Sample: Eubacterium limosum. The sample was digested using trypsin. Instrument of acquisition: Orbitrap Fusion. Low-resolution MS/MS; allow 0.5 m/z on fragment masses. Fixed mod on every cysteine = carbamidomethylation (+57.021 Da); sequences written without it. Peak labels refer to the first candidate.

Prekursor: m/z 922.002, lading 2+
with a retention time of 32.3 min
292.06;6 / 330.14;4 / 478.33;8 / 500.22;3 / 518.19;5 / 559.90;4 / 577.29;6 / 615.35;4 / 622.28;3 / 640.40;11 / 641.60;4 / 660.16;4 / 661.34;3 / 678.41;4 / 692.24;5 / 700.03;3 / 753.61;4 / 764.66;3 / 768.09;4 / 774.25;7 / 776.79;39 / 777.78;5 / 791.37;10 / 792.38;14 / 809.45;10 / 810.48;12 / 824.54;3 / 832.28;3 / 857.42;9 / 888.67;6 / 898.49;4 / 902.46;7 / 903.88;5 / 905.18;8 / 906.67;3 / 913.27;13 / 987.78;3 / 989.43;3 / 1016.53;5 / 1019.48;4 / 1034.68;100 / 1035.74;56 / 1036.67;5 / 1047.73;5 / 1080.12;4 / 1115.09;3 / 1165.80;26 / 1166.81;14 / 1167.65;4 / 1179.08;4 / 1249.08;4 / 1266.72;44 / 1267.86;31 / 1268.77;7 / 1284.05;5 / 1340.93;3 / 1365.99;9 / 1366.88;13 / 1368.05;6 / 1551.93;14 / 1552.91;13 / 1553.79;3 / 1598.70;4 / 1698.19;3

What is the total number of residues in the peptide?
16 residues in total.

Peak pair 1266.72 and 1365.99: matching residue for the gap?
Gap of 99.27 observed, consistent with residue mass 99.07 for valine (V).

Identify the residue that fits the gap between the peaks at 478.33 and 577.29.
It works out to 98.96, which fits valine (V) (residue mass 99.07).

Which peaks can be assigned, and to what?
  640.40 y6
  753.61 y7
  824.54 y8
  1034.68 y10
  1165.80 y11
  1266.72 y12
  1365.99 y13
  1551.93 y14
  776.79 y14++
  292.06 b2
  478.33 b3
  577.29 b4
  678.41 b5
  809.45 b6
  1019.48 b8
  791.37 b6-H2O
  792.38 b6-NH3
  913.27 precursor-H2O++
  641.60 y6 M+1
  1035.74 y10 M+1
  1166.81 y11 M+1
  1267.86 y12 M+1
  1552.91 y14 M+1

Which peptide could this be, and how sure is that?
YQWVTMPLALHGTVVK
ID confidence: confident

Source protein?
M18 family aminopeptidase (B2M23_19795, A0AAC9QXN0), residues 148 to 163; it is shared, with other genes numbering 2.

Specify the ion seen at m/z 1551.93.
The m/z 1551.93 peak is y14, meaning the last 14 residues (WVTMPLALHGTVVK), charge 1+.